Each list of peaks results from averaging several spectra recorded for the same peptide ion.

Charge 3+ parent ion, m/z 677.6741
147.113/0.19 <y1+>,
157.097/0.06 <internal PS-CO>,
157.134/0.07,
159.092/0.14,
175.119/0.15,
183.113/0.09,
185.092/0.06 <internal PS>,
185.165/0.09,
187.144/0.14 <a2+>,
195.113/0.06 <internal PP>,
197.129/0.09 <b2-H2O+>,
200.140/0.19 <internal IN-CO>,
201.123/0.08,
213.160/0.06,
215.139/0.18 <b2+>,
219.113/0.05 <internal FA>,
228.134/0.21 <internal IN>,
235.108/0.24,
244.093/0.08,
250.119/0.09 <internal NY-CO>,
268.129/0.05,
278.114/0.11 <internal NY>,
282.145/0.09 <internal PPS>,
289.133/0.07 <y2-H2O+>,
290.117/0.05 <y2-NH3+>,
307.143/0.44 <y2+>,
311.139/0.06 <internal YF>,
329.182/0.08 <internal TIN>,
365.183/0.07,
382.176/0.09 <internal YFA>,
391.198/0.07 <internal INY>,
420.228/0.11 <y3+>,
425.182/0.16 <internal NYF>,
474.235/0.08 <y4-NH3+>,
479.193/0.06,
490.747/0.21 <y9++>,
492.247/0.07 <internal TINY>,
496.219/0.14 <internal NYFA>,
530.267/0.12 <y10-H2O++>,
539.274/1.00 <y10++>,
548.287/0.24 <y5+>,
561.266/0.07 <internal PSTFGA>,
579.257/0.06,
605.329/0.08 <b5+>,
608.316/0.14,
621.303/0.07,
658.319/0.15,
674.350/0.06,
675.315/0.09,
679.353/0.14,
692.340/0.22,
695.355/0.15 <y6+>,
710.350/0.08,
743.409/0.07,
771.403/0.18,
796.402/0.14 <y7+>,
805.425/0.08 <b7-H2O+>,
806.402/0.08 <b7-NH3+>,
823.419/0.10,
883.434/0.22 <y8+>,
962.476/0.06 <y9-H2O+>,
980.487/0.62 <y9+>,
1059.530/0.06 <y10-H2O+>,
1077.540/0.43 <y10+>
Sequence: ITINYFAMPPSTFGAIC[+57.0215]K - 99%
Molecular formula: C94H143N21O25S2
Calculated monoisotopic mass: 2030.0005 Da
Explained intensity: 72%
Bonds covered: 11 of 17
Stretches of unproven order: I1-T2, I3-Y5, F6-M8, G14-A15

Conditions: The sample was taken from Escherichia coli. Precursor fragmentation: HCD.